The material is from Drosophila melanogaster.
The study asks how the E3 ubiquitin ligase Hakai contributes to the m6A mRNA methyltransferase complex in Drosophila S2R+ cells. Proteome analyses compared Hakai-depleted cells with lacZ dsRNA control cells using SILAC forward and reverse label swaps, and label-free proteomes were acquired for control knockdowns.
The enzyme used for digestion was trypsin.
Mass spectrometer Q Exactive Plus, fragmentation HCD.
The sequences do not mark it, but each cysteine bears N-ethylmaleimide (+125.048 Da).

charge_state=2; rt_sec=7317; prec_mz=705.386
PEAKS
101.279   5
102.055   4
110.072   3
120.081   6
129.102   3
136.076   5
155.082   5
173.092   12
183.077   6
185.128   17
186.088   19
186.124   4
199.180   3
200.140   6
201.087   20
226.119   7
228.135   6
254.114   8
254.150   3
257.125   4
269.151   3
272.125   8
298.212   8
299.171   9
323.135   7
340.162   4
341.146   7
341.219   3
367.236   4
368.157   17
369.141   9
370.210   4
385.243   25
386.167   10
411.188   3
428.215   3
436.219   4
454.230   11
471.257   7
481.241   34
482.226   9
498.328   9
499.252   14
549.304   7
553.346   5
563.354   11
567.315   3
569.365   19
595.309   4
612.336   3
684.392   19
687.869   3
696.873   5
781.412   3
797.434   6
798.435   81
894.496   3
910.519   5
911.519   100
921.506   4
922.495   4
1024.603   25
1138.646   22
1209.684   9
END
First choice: EAANLLNDALSIR[+10.0083]
Conf.: 0.99
Chemical formula: C53[13C]6H102N14[15N]4O21
Calculated mass: 1408.7550 Da
Share of listed intensity explained: 81%
Cleavages seen: 11 of 12
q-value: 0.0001
Protein match: Kinesin light chain (Klc, P46824)
Position in protein: 246-258
Measured neutral mass: 1408.757 Da
Fragment annotation: 185.128: y1 | 298.212: y2 | 385.243: y3 | 498.328: y4 | 569.365: y5 | 684.392: y6 | 798.435: y7 | 911.519: y8 | 1024.603: y9 | 1138.646: y10 | 1209.684: y11 | 201.087: b2 | 272.125: b3 | 386.167: b4 | 499.252: b5 | 612.336: b6 | 367.236: y3-18 | 781.412: y7-17 | 894.496: y8-17 | 183.077: b2-18 | 254.114: b3-18 | 368.157: b4-18 | 369.141: b4-17 | 481.241: b5-18 | 482.226: b5-17 | 595.309: b6-17 | 102.055: a1 | 173.092: a2 | 471.257: a5 | 696.873: p-17^2+ | 186.088: internal-AN | 200.140: internal-NL-28 | 228.135: internal-NL | 257.125: internal-AAN | 299.171: internal-ANL | 341.219: internal-NLL | 370.210: internal-AANL